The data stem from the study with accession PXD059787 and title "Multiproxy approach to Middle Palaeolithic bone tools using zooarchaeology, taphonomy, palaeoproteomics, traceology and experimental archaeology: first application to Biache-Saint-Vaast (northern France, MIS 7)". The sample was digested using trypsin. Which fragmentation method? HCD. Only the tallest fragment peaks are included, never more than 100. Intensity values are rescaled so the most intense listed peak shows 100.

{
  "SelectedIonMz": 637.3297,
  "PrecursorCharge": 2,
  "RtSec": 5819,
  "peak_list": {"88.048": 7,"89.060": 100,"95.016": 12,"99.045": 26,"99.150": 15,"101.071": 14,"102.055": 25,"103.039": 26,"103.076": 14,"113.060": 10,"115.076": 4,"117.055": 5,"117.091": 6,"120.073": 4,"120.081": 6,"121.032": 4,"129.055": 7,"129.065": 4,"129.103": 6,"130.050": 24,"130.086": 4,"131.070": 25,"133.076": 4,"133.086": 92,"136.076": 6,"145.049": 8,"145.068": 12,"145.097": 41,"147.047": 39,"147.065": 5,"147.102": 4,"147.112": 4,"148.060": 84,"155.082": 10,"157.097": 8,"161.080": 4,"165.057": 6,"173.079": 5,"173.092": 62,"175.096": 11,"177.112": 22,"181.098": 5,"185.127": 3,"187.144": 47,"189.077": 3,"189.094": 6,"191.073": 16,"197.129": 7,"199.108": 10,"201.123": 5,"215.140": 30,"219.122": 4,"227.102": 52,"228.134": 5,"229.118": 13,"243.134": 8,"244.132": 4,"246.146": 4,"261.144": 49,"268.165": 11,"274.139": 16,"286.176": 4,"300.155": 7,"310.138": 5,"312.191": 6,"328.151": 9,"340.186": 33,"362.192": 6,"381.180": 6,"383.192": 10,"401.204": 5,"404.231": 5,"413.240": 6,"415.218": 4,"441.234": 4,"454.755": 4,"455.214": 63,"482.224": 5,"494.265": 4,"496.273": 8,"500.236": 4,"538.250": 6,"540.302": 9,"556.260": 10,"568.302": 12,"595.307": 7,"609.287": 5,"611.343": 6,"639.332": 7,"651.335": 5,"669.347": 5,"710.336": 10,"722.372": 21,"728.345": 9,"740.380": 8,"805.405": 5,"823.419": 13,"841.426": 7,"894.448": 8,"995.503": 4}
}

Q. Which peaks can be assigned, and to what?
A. 102.055 imm(E); 130.050 y1-H2O; 145.097 a2; 148.060 y1; 155.082 b2-H2O; 173.092 b2; 243.134 y2-H2O; 246.146 a3; 261.144 y2; 268.165 internal-LAT-H2O; 274.139 b3; 286.176 internal-LAT; 300.155 internal-DLA; 310.138 internal-TPE-H2O; 328.151 internal-TPE; 340.186 internal-PEI; 362.192 y3; 401.204 internal-DLAT; 413.240 internal-IDLA; 415.218 y4-H2O; 441.234 internal-TPEI; 455.214 internal-PEID; 482.224 b5-H2O; 500.236 b5; 568.302 internal-PEIDL; 595.307 b6-H2O; 639.332 internal-PEIDLA; 710.336 b7-H2O; 728.345 b7; 823.419 b8-H2O; 841.426 b8; 894.448 b9-H2O; 995.503 b10-H2O

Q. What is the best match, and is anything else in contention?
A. TATPEIDLATLE
Match confidence: very high
Lower-ranked matches: none

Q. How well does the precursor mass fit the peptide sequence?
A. Calculated m/z 637.3297 implies an error of -0.1 ppm.

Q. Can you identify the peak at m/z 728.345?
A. m/z 728.345: b7, the first 7 residues (TATPEID), charge 1+.